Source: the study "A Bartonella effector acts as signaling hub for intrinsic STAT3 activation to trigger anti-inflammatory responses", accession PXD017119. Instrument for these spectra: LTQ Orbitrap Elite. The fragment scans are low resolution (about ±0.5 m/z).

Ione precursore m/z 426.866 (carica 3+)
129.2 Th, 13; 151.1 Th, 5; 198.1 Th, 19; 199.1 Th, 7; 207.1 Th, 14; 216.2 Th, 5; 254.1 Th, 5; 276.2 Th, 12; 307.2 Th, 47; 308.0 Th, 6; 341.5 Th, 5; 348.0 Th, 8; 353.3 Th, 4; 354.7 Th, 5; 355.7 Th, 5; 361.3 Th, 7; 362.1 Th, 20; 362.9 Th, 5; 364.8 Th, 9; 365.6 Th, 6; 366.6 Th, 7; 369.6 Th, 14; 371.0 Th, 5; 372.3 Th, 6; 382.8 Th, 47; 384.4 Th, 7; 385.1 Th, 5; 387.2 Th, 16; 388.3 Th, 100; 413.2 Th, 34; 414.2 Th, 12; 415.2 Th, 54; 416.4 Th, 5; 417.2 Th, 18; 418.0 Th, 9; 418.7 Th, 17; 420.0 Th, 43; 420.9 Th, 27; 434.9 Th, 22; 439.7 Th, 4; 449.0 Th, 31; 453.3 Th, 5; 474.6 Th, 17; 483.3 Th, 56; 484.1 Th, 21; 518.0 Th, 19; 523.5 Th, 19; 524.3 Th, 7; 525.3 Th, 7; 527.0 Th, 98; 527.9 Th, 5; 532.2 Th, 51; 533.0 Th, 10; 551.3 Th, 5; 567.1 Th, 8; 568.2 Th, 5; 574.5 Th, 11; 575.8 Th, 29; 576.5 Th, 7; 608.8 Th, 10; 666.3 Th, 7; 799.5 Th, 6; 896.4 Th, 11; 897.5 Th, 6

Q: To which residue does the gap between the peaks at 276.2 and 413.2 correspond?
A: The distance between the peaks is 137.0, which fits the residue mass of histidine (H), 137.1.

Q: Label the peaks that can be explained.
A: 198.1 b2-H2O, 207.1 y3²⁺, 216.2 b2, 276.2 y2, 307.2 y5²⁺, 364.8 y6²⁺, 413.2 y3, 414.2 y3 13C, 434.9 y8-H3PO4²⁺, 483.3 y9-H3PO4²⁺ or y8²⁺, 527.0 y10-H3PO4²⁺, 532.2 y9²⁺, 551.3 b5, 575.8 y10²⁺, 666.3 b6, 799.5 y7

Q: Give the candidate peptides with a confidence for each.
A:
- KSPS(ph)ADSIHTR (0.90)
- KSPSADS(ph)IHTR (0.10)